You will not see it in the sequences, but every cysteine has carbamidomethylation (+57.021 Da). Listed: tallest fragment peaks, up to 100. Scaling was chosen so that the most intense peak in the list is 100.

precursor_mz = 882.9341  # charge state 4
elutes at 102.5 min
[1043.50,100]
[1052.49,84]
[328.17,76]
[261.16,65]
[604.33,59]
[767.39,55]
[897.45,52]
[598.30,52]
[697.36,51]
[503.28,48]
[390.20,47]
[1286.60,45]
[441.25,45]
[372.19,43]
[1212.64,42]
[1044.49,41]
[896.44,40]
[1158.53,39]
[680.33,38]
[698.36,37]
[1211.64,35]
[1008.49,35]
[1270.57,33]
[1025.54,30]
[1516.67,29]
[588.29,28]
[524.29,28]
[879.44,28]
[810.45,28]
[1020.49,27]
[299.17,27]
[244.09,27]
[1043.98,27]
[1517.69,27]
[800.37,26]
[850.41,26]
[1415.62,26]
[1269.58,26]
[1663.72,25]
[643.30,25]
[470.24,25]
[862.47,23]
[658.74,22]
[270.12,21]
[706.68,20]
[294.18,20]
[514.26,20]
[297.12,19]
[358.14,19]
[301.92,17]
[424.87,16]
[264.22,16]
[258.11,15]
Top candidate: INAQGNVLSQWTLPMVLM[Oxidation]TEQDFEYTLENK
Conf.: 75%
Next best: INAQGNVLSQWTLPM[Oxidation]VLMTEQDFEYTLENK (20%)
Positional isomers that this scan does not fully resolve.
Observed mass: 3527.707 Da
Peak labels, taking the likeliest candidate: 1043.50 [y8]; 1052.49 [y17^2]; 328.17 [int(PMV)]; 261.16 [y2]; 604.33 [y5]; 767.39 [y6]; 598.30 [b6]; 697.36 [b7]; 503.28 [y4]; 390.20 [y3]; 1286.60 [y10]; 441.25 [int(LPMV)]; 372.19 [y3-H2O]; 896.44 [y7]; 1158.53 [y9]; 680.33 [b7-NH3]; 1270.57 [y10-NH3 isotope]; 1025.54 [b10]; 1516.67 [y12]; 810.45 [b8]; 299.17 [b3]; 244.09 [int(QD)]; 1043.98 [y17-NH3^2]; 1415.62 [y11]; 1269.58 [y10-NH3]; 1663.72 [y13]; 258.11 [int(EQ)]

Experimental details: Apparently 1 µg total protein injected on a Q Exactive with a 12 cm column at room temperature; acetic acid may have been used in extraction. Enzyme used for proteolysis: trypsin. The technique used to fragment the peptides was HCD.